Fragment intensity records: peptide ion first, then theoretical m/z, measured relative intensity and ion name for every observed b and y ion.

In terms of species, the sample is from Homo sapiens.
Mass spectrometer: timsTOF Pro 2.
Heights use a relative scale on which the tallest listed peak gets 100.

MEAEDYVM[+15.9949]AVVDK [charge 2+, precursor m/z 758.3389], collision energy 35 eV
(261.090 78) (b2), (262.140 56) (y2), (332.127 86) (b3), (361.208 76) (y3), (460.277 47) (y4)
(461.170 70) (b4), (531.314 75) (y5), (576.197 94) (b5), (678.349 100) (y6), (739.260 32) (b6)
(777.417 50) (y7), (838.329 26) (b7), (940.481 47) (y8), (985.364 41) (b8), (1055.508 69) (y9)
(1056.401 10) (b9), (1155.470 17) (b10), (1184.550 77) (y10), (1254.538 35) (b11), (1255.588 74) (y11)
(1384.630 8) (y12)

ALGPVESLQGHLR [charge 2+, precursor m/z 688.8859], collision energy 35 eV
(242.150 55) (b3), (288.203 100) (y2), (339.203 23) (b4), (425.262 56) (y3), (438.271 49) (b5)
(482.283 46) (y4), (567.314 38) (b6), (610.342 89) (y5), (654.346 37) (b7), (723.426 31) (y6)
(767.430 31) (b8), (810.458 90) (y7), (895.488 23) (b9), (939.501 79) (y8), (1038.569 44) (y9)
(1089.569 30) (b11), (1135.622 64) (y10), (1192.643 73) (y11)

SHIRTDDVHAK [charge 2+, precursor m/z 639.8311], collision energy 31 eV
(218.150 100) (y2), (454.277 53) (y4), (710.358 27) (b6), (825.385 45) (b7), (924.453 55) (b8)
(1061.512 46) (b9), (1132.549 45) (b10)

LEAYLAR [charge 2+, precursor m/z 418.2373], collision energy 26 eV
(243.134 7) (b2), (246.156 7) (y2), (314.171 8) (b3), (359.240 19) (y3), (477.234 6) (b4)
(522.303 14) (y4), (593.341 100) (y5), (722.383 54) (y6)

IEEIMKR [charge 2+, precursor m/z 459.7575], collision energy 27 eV
(243.134 11) (b2), (303.214 10) (y2), (372.177 10) (b3), (434.254 28) (y3), (485.261 2) (b4)
(547.338 29) (y4), (676.381 100) (y5), (744.396 12) (b6), (805.424 86) (y6)

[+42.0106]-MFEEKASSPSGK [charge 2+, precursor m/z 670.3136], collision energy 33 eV
(291.166 74) (y3), (321.127 77) (b2), (388.219 60) (y4), (450.169 72) (b3), (475.251 52) (y5)
(562.283 78) (y6), (579.212 57) (b4), (633.320 77) (y7), (761.415 54) (y8), (778.344 100) (b6)
(865.376 24) (b7), (890.458 40) (y9), (952.408 49) (b8), (1019.500 58) (y10), (1136.493 29) (b10)
(1166.569 73) (y11)

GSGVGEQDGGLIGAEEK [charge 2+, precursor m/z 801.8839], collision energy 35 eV
(276.155 100) (y2), (301.151 72) (b4), (405.198 69) (y3), (476.235 34) (y4), (487.215 55) (b6)
(533.257 48) (y5), (615.273 54) (b7), (646.341 30) (y6), (730.300 25) (b8), (759.425 30) (y7)
(816.446 25) (y8), (844.343 24) (b10), (873.468 80) (y9), (957.427 42) (b11), (988.495 42) (y10)
(1070.511 40) (b12), (1116.553 23) (y11), (1127.533 58) (b13), (1198.570 23) (b14), (1245.596 22) (y12)
(1302.617 25) (y13), (1458.707 74) (y15)

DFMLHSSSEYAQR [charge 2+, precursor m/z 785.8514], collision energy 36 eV
(263.103 100) (b2), (303.178 67) (y2), (374.215 62) (y3), (394.143 67) (b3), (507.227 80) (b4)
(537.278 45) (y4), (644.286 96) (b5), (666.321 11) (y5), (731.318 88) (b6), (753.353 56) (y6)
(818.350 58) (b7), (840.385 69) (y7), (905.382 24) (b8), (927.417 66) (y8), (1064.476 49) (y9)
(1177.560 28) (y10), (1197.488 27) (b10), (1308.600 40) (y11)

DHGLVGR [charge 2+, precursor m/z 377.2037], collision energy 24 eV
(253.093 14) (b2), (310.115 8) (b3), (331.209 15) (y3), (423.199 7) (b4), (444.293 21) (y4)
(501.314 100) (y5), (522.267 10) (b5), (579.289 8) (b6), (638.373 8) (y6)

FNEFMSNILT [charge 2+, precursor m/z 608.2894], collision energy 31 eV
(391.161 86) (b3), (538.230 77) (b4), (547.309 100) (y5), (669.270 45) (b5), (870.345 70) (b7)
(983.429 93) (b8)

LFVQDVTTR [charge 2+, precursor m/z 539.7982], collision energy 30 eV
(261.160 19) (b2), (276.167 12) (y2), (360.228 16) (b3), (377.214 19) (y3), (476.283 31) (y4)
(488.287 22) (b4), (591.310 48) (y5), (603.314 16) (b5), (702.382 15) (b6), (719.368 97) (y6)
(803.430 13) (b7), (818.437 100) (y7), (965.505 33) (y8)

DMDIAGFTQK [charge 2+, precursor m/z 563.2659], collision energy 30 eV
(247.075 23) (b2), (275.171 15) (y2), (362.102 57) (b3), (376.219 15) (y3), (475.186 13) (b4)
(523.287 13) (y4), (546.223 22) (b5), (580.309 81) (y5), (603.244 10) (b6), (651.346 100) (y6)
(750.313 5) (b7), (764.430 33) (y7), (851.360 6) (b8), (879.457 35) (y8), (1010.498 3) (y9)

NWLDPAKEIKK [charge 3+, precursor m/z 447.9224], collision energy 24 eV
(301.130 35) (b2), (388.292 17) (y3), (407.263 100) (y7^2+), (414.214 35) (b3), (464.777 45) (y8^2+)
(517.334 48) (y4), (521.319 83) (y9^2+), (529.241 15) (b4), (598.327 16) (b10^2+), (614.358 42) (y10^2+)
(645.429 48) (y5), (716.466 37) (y6), (813.519 23) (y7), (928.546 35) (y8), (1041.630 17) (y9)